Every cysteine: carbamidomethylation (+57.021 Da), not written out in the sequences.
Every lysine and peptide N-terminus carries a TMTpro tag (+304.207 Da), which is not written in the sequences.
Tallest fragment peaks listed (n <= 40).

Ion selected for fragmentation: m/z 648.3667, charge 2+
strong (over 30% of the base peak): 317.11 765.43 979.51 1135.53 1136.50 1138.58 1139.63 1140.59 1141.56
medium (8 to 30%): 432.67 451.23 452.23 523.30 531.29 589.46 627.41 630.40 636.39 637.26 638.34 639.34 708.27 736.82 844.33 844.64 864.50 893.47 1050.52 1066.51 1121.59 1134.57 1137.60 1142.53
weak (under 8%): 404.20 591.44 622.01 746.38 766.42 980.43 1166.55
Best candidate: FALEVDAAR, probability 0.99
Modified residues: only the fixed ones
Elemental formula: C52[13C]7H95N13[15N]2O17
Error: -1.3 ppm
Intensity explained: 38%
Bond coverage: 8 of 8
Organism: Streptomyces formicae
Precursor neutral mass: 1294.719 Da
Peak identities: y3 at 317.11, b1 at 452.23, b2 at 523.30, y5 at 531.29, b3 at 636.39, parent-H2O²⁺ at 639.34, b4 at 765.43, b4 13C at 766.42, y8 at 844.33, b5 at 864.50, b6 at 979.51, b6 13C at 980.43, b7 at 1050.52, b8 at 1121.59

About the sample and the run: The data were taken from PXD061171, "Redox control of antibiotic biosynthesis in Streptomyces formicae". The sample was taken from Streptomyces formicae. Recorded for this sample: material: whole-cell biomass; medium: SFM agar; time: 5 days growth. Proteolysis: trypsin. Recorded with CID fragmentation (instrument: Orbitrap Eclipse). Fragment tolerance: 0.5 m/z.